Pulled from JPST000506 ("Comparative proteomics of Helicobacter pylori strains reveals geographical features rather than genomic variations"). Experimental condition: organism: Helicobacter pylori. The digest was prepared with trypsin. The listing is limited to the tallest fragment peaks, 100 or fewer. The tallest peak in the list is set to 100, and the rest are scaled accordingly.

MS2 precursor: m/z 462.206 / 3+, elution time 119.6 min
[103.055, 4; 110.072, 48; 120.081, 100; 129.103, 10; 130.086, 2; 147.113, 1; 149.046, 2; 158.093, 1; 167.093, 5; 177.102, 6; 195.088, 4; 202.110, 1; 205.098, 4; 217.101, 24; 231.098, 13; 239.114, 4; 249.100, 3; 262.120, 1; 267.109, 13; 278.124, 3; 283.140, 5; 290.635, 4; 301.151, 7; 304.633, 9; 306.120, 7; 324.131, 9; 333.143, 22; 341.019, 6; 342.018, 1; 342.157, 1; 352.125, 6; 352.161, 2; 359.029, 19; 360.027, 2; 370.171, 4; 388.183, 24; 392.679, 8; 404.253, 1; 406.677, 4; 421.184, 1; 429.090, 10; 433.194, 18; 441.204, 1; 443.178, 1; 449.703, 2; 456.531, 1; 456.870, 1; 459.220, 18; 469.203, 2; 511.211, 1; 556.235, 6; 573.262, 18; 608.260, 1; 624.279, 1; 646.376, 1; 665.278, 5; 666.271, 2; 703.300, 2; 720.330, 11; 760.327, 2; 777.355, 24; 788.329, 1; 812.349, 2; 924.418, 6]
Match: HEGHFGFNASN[Ammonia-loss]GK
Estimated confidence: likely
Fragment annotation: 147.113 = y1 +K | 301.151 = y3 +N[Ammonia-loss]G | 388.183 = y4 +S | 459.220 = y5 +A | 573.262 = y6 +N | 720.330 = y7 +F | 777.355 = y8 +G | 924.418 = y9 +F | 624.279 = y12++ +EGH | 267.109 = b2 +HE | 324.131 = b3 +G | 231.098 = b4++ +H | 608.260 = b5 +F | 304.633 = b5++ | 665.278 = b6 +G | 333.143 = b6++ | 812.349 = b7 +F | 406.677 = b7++ | 129.103 = y1-H2O | 130.086 = y1-NH3 | 283.140 = y3-H2O | 370.171 = y4-H2O | 556.235 = y6-NH3 | 703.300 = y7-NH3 | 352.161 = y7-NH3++ | 760.327 = y8-NH3 | 249.100 = b2-H2O | 306.120 = b3-H2O | 443.178 = b4-H2O | 239.114 = a2 | 456.531 = parent-NH3+++ | 167.093 = internal GH-CO | 177.102 = internal FG-CO | 195.088 = internal GH | 205.098 = internal FG | 262.120 = internal FN | 342.157 = internal GHF | 110.072 = immonium H | 120.081 = immonium F | 456.870 = parent-NH3+++ isotope